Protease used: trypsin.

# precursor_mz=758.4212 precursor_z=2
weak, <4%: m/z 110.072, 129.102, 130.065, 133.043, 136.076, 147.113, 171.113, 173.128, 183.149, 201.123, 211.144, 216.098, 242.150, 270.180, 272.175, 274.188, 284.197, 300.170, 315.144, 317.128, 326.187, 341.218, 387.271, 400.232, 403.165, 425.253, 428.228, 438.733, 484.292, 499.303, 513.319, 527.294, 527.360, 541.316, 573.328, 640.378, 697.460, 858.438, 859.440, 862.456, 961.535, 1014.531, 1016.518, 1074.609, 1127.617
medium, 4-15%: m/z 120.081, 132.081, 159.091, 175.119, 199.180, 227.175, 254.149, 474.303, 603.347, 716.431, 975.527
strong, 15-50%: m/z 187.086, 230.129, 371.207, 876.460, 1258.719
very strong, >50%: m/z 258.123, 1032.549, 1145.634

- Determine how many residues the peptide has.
  The peptide has 13 residues.

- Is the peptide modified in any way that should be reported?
  Modified: yes (carbamidomethylation on C7).

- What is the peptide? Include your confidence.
  AWILGVC(+57.02)LESLVR (very strong, 99%)

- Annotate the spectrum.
  175.119,y1+
274.188,y2+
387.271,y3+
474.303,y4+
603.347,y5+
716.431,y6+
876.460,y7+
438.733,y7++
975.527,y8+
1032.549,y9+
1145.634,y10+
1258.719,y11+
258.123,b2+
371.207,b3+
484.292,b4+
541.316,b5+
640.378,b6+
859.440,y7-NH3+
1014.531,y9-H2O+
1127.617,y10-H2O+
230.129,a2+
513.319,a5+
171.113,LG internal
173.128,SL-CO internal
199.180,IL-CO internal
201.123,SL internal
227.175,IL internal
270.180,LGV internal
272.175,WI-CO internal
284.197,ILG internal
300.170,WI internal
317.128,GVC(+57.02) internal
403.165,C(+57.02)LE internal
133.043,imm C(cam)
159.091,imm W

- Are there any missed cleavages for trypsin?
  No, none.

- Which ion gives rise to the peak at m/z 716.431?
  What appears at m/z 716.431 is y6+, namely the last 6 residues (LESLVR), charge 1+.

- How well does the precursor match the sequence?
  m/z (calc) = 758.4212; error = 0.0 ppm.